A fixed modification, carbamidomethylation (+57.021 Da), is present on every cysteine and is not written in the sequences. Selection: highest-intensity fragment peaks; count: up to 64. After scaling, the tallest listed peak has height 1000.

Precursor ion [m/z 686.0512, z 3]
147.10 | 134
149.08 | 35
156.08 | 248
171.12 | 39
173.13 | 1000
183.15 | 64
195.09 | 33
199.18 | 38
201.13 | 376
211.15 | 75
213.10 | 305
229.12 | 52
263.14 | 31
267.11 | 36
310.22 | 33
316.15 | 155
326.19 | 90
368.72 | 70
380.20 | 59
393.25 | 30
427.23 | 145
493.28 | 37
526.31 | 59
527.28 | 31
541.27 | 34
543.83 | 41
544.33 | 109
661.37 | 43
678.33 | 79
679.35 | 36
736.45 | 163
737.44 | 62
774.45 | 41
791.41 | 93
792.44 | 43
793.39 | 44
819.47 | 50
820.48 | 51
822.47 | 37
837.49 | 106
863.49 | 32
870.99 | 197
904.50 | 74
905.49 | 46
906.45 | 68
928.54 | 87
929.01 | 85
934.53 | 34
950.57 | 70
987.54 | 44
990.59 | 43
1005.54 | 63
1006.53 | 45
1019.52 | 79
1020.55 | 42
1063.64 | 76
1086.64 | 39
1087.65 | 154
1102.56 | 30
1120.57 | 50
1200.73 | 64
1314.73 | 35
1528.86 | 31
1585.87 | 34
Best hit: SLDPSNLEHLITPLVTIGH
Assignment confidence: 98%
Modifications: none | Molecular formula: C92H150N24O29 | Theoretical neutral mass: 2055.1001 Da | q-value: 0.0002 | Protein: Sister chromatid cohesion protein PDS5 homolog B (PDS5B, Q9NTI5) | Species: Homo sapiens | Measured neutral mass: 2055.132 Da | Peptide ends: one end was not made by the enzyme
Assignments: 156.08: y(1); 213.10: y(2); 326.19: y(3); 427.23: y(4); 526.31: y(5); 736.45: y(7); 368.72: y(7)²⁺; 837.49: y(8); 950.57: y(9); 1200.73: y(11); 822.47: y(15)²⁺; 870.99: y(16)²⁺; 201.13: b(2); 316.15: b(3); 195.09: y(2)-H2O; 819.47: y(8)-H2O; 173.13: a(2); 171.12: int IG; 183.15: int PL-CO; 211.15: int PL; 229.12: int LD; 267.11: int EH; 310.22: int PLV; 380.20: int LEH; 493.28: int LEHL; 541.27: int PSNLE; 678.33: int PSNLEH; 820.48: y(8)-H2O 13C

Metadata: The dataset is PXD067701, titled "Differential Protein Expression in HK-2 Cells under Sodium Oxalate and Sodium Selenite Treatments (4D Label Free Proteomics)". Sample from Homo sapiens. Experimental condition: strain: HK-2; material: cells. Proteins were subjected to digestion with trypsin. Spectra were recorded on Q Exactive using HCD fragmentation.